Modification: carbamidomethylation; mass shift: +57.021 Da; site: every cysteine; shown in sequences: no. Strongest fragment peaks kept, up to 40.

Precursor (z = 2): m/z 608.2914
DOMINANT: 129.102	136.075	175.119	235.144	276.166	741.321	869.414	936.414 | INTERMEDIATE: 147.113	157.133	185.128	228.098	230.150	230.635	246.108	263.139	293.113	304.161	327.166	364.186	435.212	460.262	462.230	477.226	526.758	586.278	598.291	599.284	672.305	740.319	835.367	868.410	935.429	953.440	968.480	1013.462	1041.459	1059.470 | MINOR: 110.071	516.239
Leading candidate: YVTYNDRER (firm, 99%)
Modified residues: none
Elemental formula: C52H78N16O18
Monoisotopic mass: 1214.5680 Da
Matched intensity: 50%
Precursor neutral mass: 1214.568 Da
Stretches of unproven order: Y4-D6
Peak identities: immonium Y 136.075 | y1 175.119 | a2 235.144 | b2 263.139 | y2 304.161 | b3 364.186 | y3 460.262 | y7^2 477.226 | y8^2 526.758 | precursor-H2O^2 599.284 | y5-NH3 672.305 | y6-NH3 835.367 | y7-H2O 935.429 | y7-NH3 936.414 | y7 953.440 | a8 1013.462 | b8 1041.459

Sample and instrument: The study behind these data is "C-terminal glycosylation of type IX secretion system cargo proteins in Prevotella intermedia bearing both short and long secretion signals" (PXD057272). The sample comes from Prevotella intermedia ATCC 25611 = DSM 20706. The sample: strain: ATCC 25611; medium: brain-heart infusion and tryptic soy broth with hemin, vitamin K and cysteine; time: 24 h growth. Proteins were proteolysed with trypsin. Source instrument: Orbitrap Fusion Lumos.